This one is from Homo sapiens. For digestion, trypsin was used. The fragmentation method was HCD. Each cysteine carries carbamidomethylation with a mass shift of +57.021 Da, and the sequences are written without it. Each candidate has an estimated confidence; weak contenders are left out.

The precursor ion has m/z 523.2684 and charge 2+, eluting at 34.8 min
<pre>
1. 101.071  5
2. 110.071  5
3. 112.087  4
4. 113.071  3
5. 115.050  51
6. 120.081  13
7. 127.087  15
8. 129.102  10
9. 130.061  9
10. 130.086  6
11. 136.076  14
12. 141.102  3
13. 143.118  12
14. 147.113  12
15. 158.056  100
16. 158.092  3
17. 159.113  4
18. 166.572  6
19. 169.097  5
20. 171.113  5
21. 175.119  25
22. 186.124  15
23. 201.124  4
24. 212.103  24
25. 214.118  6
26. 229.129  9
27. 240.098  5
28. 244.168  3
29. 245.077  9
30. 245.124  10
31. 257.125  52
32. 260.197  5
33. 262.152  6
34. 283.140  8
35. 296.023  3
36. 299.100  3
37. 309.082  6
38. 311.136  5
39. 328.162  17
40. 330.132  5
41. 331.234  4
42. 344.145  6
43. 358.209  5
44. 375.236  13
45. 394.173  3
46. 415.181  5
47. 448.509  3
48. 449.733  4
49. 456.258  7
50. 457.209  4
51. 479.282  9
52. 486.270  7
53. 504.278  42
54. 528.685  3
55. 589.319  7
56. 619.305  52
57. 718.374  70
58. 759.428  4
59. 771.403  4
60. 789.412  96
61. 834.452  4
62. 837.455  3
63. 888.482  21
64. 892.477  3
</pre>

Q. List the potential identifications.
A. [Carbamyl]-NVAVDELSR 0.99

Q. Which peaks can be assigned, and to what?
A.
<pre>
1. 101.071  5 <none>
2. 110.071  5 <none>
3. 112.087  4 <immonium R-NH3>
4. 113.071  3 <none>
5. 115.050  51 <none>
6. 120.081  13 <none>
7. 127.087  15 <none>
8. 129.102  10 <none>
9. 130.061  9 <a1>
10. 130.086  6 <none>
11. 136.076  14 <none>
12. 141.102  3 <none>
13. 143.118  12 <int(VA-CO)>
14. 147.113  12 <none>
15. 158.056  100 <b1>
16. 158.092  3 <y1-NH3>
17. 159.113  4 <none>
18. 166.572  6 <none>
19. 169.097  5 <none>
20. 171.113  5 <int(VA)>
21. 175.119  25 <y1>
22. 186.124  15 <none>
23. 201.124  4 <int(LS)>
24. 212.103  24 <none>
25. 214.118  6 <none>
26. 229.129  9 <a2>
27. 240.098  5 <b2-NH3>
28. 244.168  3 <none>
29. 245.077  9 <int(DE)>
30. 245.124  10 <y2-NH3>
31. 257.125  52 <b2>
32. 260.197  5 <none>
33. 262.152  6 <y2>
34. 283.140  8 <none>
35. 296.023  3 <none>
36. 299.100  3 <none>
37. 309.082  6 <none>
38. 311.136  5 <b3-NH3>
39. 328.162  17 <b3>
40. 330.132  5 <none>
41. 331.234  4 <none>
42. 344.145  6 <int(VDE)>
43. 358.209  5 <y3-NH3>
44. 375.236  13 <y3>
45. 394.173  3 <none>
46. 415.181  5 <int(AVDE)>
47. 448.509  3 <none>
48. 449.733  4 <none>
49. 456.258  7 <none>
50. 457.209  4 <none>
51. 479.282  9 <none>
52. 486.270  7 <y4-H2O>
53. 504.278  42 <y4>
54. 528.685  3 <none>
55. 589.319  7 <none>
56. 619.305  52 <y5>
57. 718.374  70 <y6>
58. 759.428  4 <none>
59. 771.403  4 <y7-H2O>
60. 789.412  96 <y7>
61. 834.452  4 <none>
62. 837.455  3 <none>
63. 888.482  21 <y8>
64. 892.477  3 <none>
</pre>